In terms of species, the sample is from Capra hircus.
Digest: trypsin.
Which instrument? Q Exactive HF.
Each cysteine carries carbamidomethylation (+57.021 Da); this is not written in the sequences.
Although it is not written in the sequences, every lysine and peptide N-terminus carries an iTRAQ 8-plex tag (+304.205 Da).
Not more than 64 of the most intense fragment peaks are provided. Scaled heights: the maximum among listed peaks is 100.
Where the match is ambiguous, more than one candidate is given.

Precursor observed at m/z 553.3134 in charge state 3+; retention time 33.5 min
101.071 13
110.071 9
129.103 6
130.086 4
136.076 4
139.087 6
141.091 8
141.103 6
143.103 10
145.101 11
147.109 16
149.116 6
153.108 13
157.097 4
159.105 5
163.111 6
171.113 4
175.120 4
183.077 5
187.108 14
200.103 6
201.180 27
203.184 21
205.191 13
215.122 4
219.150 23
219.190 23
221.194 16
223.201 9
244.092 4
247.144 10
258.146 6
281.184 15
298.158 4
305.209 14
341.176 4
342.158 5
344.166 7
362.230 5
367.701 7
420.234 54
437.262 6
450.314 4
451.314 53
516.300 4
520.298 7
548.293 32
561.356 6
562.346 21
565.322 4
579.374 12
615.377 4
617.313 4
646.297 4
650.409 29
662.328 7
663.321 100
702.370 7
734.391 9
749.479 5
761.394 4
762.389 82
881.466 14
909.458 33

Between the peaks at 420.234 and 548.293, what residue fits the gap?
The distance between the peaks is 128.059, which fits the residue mass of glutamine (Q), 128.059.

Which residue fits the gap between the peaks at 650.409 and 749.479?
Difference 99.070, in line with valine (V) (residue mass 99.068).

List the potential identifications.
- DQN[+0.9840]VFVAQK	99%

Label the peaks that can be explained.
101.071,immonium Q
171.113,int. VA
200.103,int. AQ
219.150,int. VF-CO
244.092,int. QN[+0.9840]
247.144,int. VF
305.209,intact tag
420.234,b1
451.314,y1
520.298,a2
548.293,b2
562.346,y2-NH3
579.374,y2
646.297,b3-NH3
650.409,y3
663.321,b3
734.391,a4
749.479,y4
762.389,b4
881.466,a5
909.458,b5

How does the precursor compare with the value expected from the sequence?
The calculated m/z is 553.3172, so the error is -6.8 ppm.

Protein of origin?
Collagen alpha-3(VI) chain (A0A8C2RV80), residues 1843 to 1851; the same sequence is also encoded elsewhere (other genes: 9).